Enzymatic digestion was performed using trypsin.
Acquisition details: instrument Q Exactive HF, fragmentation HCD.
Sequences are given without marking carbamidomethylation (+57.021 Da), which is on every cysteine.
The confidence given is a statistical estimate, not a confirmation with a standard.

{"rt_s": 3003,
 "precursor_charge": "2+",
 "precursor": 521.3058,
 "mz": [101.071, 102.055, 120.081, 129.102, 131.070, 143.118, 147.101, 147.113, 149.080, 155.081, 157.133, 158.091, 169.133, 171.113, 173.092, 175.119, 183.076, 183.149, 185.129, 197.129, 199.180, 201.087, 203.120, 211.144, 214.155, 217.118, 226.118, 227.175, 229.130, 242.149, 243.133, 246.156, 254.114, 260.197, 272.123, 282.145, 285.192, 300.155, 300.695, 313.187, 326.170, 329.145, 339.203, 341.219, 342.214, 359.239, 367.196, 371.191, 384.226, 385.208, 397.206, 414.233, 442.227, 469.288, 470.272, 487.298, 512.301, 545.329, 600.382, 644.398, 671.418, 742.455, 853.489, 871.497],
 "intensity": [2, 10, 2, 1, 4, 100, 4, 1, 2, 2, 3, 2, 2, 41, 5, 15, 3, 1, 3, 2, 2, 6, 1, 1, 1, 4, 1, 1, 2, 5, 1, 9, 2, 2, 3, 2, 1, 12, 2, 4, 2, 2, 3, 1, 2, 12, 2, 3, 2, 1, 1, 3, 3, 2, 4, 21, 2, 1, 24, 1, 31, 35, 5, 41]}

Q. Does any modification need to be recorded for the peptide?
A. None.

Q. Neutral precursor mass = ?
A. In daltons, 1040.597, from (m/z − 1.00728) × 2.

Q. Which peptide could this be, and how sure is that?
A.
#1 GIEAALQLAR, 99%

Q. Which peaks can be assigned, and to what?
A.
- 101.071: Q immonium
- 102.055: E immonium
- 143.118: a2
- 157.133: internal AL-CO
- 158.091: y1-NH3
- 171.113: b2
- 173.092: internal EA-CO
- 175.119: y1
- 183.076: internal EA-H2O
- 185.129: internal AL
- 201.087: internal EA
- 214.155: internal LQ-CO
- 229.130: y2-NH3
- 242.149: internal LQ
- 243.133: internal IE
- 246.156: y2
- 254.114: internal EAA-H2O
- 272.123: internal EAA
- 282.145: b3-H2O
- 300.155: b3
- 300.695: y5 2+
- 313.187: internal ALQ
- 342.214: y3-NH3
- 359.239: y3
- 371.191: b4
- 384.226: internal AALQ
- 385.208: internal IEAA
- 414.233: a5
- 442.227: b5
- 469.288: y4-H2O
- 470.272: y4-NH3
- 487.298: y4
- 512.301: parent-H2O 2+
- 600.382: y5
- 671.418: y6
- 742.455: y7
- 853.489: y8-H2O
- 871.497: y8

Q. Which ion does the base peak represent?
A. m/z 143.118 is identified as a2, representing the first 2 residues (GI), charge 1+, minus CO.

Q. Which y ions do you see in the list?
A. y1, y2, y3, y4, y5, y6, y7 and y8.